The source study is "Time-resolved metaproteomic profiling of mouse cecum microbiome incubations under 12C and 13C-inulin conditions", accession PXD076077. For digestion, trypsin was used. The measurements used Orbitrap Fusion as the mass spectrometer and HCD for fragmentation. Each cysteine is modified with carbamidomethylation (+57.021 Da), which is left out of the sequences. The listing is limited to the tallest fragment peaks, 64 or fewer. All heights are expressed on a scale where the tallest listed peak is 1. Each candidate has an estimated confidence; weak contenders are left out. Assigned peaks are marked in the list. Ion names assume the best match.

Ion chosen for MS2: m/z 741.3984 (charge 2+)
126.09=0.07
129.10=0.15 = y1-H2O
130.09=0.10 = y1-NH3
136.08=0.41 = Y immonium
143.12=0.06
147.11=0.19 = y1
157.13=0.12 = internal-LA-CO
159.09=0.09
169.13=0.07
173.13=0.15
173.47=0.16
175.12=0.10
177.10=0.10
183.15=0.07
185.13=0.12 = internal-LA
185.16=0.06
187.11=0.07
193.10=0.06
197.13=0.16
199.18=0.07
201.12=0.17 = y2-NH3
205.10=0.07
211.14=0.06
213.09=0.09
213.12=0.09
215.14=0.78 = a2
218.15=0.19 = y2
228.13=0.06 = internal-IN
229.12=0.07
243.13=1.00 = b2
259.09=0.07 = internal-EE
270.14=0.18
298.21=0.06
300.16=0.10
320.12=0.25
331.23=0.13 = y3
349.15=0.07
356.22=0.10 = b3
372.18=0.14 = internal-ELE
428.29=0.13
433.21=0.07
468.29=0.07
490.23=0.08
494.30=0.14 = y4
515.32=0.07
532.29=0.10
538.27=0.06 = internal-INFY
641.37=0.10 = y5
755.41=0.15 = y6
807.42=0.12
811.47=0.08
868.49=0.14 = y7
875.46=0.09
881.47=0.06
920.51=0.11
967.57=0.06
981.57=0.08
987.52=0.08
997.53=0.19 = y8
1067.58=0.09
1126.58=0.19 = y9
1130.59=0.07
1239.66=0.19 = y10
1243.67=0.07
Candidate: IELEEINFYLAK
Posterior probability: 99%
Could also be: none found
Modifications: none; Precursor error: +0.6 ppm; Share of listed intensity explained: 56%; Precursor neutral mass: 1480.782 Da; Stretches of unproven order: I1-E2